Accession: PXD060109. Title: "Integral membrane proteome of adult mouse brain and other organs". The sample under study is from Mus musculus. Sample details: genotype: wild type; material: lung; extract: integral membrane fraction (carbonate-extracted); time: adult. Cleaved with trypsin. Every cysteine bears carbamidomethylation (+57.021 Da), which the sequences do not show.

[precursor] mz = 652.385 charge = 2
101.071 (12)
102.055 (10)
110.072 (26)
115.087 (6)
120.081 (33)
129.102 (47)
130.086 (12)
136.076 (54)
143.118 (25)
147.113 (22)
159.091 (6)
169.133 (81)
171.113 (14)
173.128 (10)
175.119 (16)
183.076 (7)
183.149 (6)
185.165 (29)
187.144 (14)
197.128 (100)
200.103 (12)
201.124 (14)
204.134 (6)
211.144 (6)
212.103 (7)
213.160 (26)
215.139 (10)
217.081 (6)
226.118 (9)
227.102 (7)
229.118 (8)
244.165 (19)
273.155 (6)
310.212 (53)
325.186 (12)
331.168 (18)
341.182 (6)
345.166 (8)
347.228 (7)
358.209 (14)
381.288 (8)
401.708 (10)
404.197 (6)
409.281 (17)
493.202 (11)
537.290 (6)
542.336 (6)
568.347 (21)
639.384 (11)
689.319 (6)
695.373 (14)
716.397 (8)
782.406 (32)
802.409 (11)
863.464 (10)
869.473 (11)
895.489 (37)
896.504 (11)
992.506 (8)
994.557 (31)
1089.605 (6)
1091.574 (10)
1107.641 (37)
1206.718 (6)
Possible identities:
1. PVIVLSGYQTVK	very strong, 99%
Intensity explained: 58%; From protein: Cytochrome P450 2F2 (Cyp2f2, P33267)
Ions assigned:
imm(Q) 101.071
y1-H2O 129.102
y1-NH3 130.086
imm(Y) 136.076
y1 147.113
a2 169.133
internal-LS-CO 173.128
internal-VI-CO 185.165
b2 197.128
internal-LS 201.124
internal-VI 213.160
b3 310.212
y3 347.228
a4 381.288
b4 409.281
y6 695.373
y7 782.406
y8 895.489
y9 994.557
y10 1107.641
y11 1206.718